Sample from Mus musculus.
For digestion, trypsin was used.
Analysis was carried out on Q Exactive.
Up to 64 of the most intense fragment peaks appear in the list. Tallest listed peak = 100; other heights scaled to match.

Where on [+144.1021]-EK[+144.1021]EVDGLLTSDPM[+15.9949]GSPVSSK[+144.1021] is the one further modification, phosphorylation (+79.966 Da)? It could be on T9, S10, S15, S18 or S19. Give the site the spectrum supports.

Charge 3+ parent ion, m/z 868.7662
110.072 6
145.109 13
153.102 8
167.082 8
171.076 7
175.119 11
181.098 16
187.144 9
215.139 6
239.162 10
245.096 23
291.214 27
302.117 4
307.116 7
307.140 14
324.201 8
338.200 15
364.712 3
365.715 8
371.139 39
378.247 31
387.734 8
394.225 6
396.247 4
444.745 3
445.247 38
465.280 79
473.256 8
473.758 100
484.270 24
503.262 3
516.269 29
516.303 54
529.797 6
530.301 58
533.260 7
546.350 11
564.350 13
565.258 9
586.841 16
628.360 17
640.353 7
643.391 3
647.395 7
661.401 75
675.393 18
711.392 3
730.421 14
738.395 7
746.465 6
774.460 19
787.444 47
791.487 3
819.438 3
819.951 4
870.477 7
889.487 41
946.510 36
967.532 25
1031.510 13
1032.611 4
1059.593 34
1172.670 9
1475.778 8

Modification at S15 explains y3 at 465.280, y4 at 564.350 and y5 at 661.401; modification at S18 does not. ion(s): y2 at 378.247, y3 at 465.280 and y5 at 661.401 | fits: S15 | does not fit: S19. Ion evidence (y9 2+ at 565.258, b11 2+ at 738.395 and b11 at 1475.778) fits S15, not S10. Site: S15. Peptide: [+144.1021]-EK[+144.1021]EVDGLLTSDPM[+15.9949]GS[+79.9663]PVSSK[+144.1021].

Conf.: 0.99
Fragment assignments: b6 2+ 473.758, y3 465.280, y5 661.401, b7 2+ 530.301, y7-H3PO4 787.444, b5 889.487, b5 2+ 445.247, b6 946.510, b7 1059.593, y2 378.247, y9-H3PO4 2+ 516.269, y1 291.214, internal-PM[+15.9949] 245.096, b4 774.460, b3 675.393, b9-H2O 2+ 628.360, b8 2+ 586.841, b3 2+ 338.200, y6-H3PO4 730.421, intact tag 145.109, y4 564.350, b2 546.350, b8 1172.670, y9 2+ 565.258, internal-LT-CO 187.144, b4 2+ 387.734, y6-H3PO4 2+ 365.715, b11 1475.778, b11 2+ 738.395, a3 647.395, y9-CH4SO 2+ 533.260, internal-LT 215.139, y7-H3PO4 2+ 394.225, a4 746.465, internal-PM[+15.9949]G 302.117, y5-H2O 643.391